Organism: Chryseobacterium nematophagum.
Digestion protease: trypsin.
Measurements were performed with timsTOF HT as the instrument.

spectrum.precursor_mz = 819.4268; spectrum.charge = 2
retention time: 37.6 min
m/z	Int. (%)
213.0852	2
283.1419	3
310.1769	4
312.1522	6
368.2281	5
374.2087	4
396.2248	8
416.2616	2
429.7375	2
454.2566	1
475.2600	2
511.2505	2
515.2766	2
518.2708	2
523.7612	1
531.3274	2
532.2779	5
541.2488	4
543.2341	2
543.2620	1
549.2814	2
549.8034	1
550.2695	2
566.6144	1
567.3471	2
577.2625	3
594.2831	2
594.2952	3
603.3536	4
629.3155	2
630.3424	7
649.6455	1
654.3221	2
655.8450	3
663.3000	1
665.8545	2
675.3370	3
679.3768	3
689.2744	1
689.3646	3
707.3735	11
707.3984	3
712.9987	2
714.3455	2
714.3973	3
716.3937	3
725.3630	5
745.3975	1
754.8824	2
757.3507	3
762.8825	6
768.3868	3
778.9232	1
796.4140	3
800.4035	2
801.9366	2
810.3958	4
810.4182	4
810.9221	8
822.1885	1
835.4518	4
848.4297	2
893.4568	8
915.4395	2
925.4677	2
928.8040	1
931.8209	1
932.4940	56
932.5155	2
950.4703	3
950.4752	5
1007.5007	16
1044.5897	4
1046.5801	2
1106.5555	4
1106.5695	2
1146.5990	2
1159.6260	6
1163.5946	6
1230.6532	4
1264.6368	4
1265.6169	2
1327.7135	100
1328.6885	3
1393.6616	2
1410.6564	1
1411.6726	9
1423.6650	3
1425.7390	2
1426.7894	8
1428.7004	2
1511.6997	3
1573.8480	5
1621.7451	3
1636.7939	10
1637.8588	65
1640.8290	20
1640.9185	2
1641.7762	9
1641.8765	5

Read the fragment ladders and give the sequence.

A precursor at m/z 819.4268 with charge 2+ means a neutral mass of 1636.839 Da.

Stepping through the y ions from the C-terminus, beginning from water plus a proton (19.018):
y2 310.1769: +291.1591 = possibly K + Y
y4 541.2488: +231.0719 = possibly A + C(+57.02)
y5 654.3221: +113.0733 = L/I
y6 725.3630: +71.0409 = A
y7 796.4140: +71.0510 = A
y8 893.4568: +97.0428 = P
y9 950.4752: +57.0184 = G
y10 1007.5007: +57.0255 = G
y11 1106.5695: +99.0688 = V
y12 1163.5946: +57.0251 = G
y13 1264.6368: +101.0422 = T
y14 1411.6726: +147.0358 = M(+15.99)
From the final y ion to the full peptide (MH+): 226.17 = perhaps L/I + L/I

The b ions, taken from the N-terminus, build up from a proton (1.007):
b? 374.2087: +373.2014 = residues left unassigned
b? 475.2600: +101.0513 = T
b? 532.2779: +57.0179 = G
b? 745.3975: +213.1196 = possibly G + R, or N + V
b? 1328.6885: +583.2910 = residues left unassigned
From the last b ion up to MH+ less water: 291.15 = possibly K + Y

From these steps alone: [226.17 Da]M[+15.9949]TGVGGPAAL[231.0719 Da][291.1591 Da]. Each L may be isoleucine.

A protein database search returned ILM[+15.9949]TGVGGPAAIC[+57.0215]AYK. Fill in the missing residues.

Gap 226.17 -> IL (226.168)
Gap 231.0719 -> C[+57.0215]A (231.068)
Gap 291.1591 -> YK (291.158)
The whole peptide comes to 1636.832 Da, against 1636.839 measured.

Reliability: 99%
Peaks accounted for:
1007.5007 → y_10
1411.6726 → y_14
893.4568 → y_8
810.9221 → prec-NH3++
1163.5946 → y_12
762.8825 → y_15++
725.3630 → y_6
532.2779 → b_5
950.4752 → y_9
541.2488 → y_4
810.4182 → prec-H2O++
1264.6368 → y_13
310.1769 → y_2
374.2087 → b_3
1328.6885 → b_14
796.4140 → y_7
475.2600 → b_4
567.3471 → b_6-CH4SO
654.3221 → y_5
1393.6616 → y_14-H2O
1106.5695 → y_11
745.3975 → b_8
Probably mixed in: DPVPANIPYQQVAAR [z=2] - b_2 213.0852, y_4 416.2616, b_7 707.3735, y_8 932.4940, y_10 1159.6260, y_12 1327.7135, y_13 1426.7894